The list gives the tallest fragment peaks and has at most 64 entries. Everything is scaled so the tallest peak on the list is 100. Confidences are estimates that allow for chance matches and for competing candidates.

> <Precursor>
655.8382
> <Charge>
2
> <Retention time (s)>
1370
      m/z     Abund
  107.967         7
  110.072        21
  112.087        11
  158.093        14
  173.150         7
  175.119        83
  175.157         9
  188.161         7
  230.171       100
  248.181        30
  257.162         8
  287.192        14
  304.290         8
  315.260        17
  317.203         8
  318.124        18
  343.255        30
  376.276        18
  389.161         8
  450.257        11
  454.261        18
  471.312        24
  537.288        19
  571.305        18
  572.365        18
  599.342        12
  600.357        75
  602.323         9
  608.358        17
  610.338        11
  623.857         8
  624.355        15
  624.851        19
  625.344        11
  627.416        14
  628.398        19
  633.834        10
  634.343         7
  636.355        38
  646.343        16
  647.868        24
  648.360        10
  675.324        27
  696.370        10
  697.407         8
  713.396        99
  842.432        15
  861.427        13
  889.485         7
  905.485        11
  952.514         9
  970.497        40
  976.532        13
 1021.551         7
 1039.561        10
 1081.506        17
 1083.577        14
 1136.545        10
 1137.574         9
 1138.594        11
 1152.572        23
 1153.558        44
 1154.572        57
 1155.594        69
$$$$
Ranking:
  [+229.1629]-GYSVPTAAC[+57.0215]R, good
Modifications: a TMT 6/10/11-plex tag on the N-terminus and carbamidomethylation on C9 | Monoisotopic mass: 1309.6652 Da | Precursor error: -2.5 ppm | Intensity explained: 28% | Backbone bonds with an ion: 6 of 9 | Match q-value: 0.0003 | Protein match: Secreted phosphoprotein 24 (Spp2, Q62740) | Position in protein: 101-110 | Species: Rattus norvegicus | Neutral mass: 1309.662 Da | Residues the ladder does not order: P5-A8
Ion assignments: y1 175.119 | y6 675.324 | y8 861.427 | b1 287.192 | b2 450.257 | b3 537.288 | b4 636.355 | b8 976.532 | y1-NH3 158.093 | y2-NH3 318.124 | y3-NH3 389.161 | a4 608.358 | imm. R-NH3 112.087 | cleaved tag 230.171

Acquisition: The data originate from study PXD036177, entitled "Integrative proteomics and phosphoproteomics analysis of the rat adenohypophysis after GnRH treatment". The sample comes from Rattus norvegicus. Recorded for this sample: material: adenohypophysis; multiplexed conditions: negative control and GnRH (gonadorelin) treated. Protease used: trypsin. Instrument = Q Exactive HF; fragmentation = HCD.